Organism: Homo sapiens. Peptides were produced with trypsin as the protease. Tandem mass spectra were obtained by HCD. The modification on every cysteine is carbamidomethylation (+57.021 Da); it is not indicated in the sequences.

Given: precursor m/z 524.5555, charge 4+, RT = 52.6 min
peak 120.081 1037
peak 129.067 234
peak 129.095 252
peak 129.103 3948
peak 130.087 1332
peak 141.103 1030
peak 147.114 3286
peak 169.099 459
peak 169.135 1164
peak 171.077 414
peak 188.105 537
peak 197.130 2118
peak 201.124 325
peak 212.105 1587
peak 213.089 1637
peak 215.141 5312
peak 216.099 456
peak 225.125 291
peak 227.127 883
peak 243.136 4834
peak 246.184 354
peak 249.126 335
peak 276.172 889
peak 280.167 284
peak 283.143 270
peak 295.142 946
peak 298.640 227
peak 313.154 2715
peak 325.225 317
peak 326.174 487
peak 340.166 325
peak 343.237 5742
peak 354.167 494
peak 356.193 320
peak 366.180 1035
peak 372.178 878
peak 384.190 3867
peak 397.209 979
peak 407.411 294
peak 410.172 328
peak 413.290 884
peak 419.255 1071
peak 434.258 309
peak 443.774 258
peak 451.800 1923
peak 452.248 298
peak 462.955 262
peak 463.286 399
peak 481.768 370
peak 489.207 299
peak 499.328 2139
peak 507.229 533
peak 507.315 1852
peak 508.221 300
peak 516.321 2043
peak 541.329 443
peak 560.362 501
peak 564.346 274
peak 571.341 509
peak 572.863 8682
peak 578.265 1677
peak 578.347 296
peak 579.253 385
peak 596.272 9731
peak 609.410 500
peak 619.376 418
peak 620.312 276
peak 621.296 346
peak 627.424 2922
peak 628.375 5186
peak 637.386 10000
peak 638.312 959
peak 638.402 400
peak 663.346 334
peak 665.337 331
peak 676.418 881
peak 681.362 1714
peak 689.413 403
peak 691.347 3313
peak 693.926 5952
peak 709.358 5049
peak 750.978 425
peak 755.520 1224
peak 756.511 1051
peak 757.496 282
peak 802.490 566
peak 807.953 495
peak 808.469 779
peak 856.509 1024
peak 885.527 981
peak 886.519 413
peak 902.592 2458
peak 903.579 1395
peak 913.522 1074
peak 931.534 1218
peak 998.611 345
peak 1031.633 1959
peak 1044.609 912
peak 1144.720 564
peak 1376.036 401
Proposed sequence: APNTPDILEIEFKKGVPVK
Est. probability: 0.99
Lower-ranked matches: none in contention
Monoisotopic mass: 2094.1725 Da
Mass error: +9.7 ppm
Matched intensity: 83%
Protein's organism: Homo sapiens
Measured neutral mass: 2094.193 Da
Stretches of unproven order: A1-P2, P5-D6, G15-V16
Matched peaks:
y1: 147.114
y2: 246.184
y3: 343.237
y5: 499.328
y6: 627.424
y7: 755.520
y8: 902.592
y8++: 451.800
y9: 1031.633
y9++: 516.321
y10: 1144.720
y10++: 572.863
y11++: 637.386
y12++: 693.926
y12+++: 462.955
y15++: 856.509
y15+++: 571.341
b2: 169.099
b3: 283.143
b4: 384.190
b6: 596.272
b7: 709.358
y1-H2O: 129.103
y1-NH3: 130.087
y3-H2O: 325.225
y9-H2O++: 507.315
y10-NH3++: 564.346
y11-H2O++: 628.375
b4-H2O: 366.180
b6-H2O: 578.265
b7-H2O: 691.347
a2: 141.103
a4: 356.193
a7: 681.362
int VP-CO: 169.135
int NT-CO: 188.105
int VP: 197.130
int PN: 212.105
int PD: 213.089
int LE-CO: 215.141
int NT: 216.099
int LE-H2O: 225.125
int LE: 243.136
int FK: 276.172
int PNT-H2O: 295.142
int PNT: 313.154
int PDI: 326.174
int EIE-H2O: 354.167
int EIE: 372.178
int KKGV: 413.290
immonium F: 120.081
y12+++ iso1: 463.286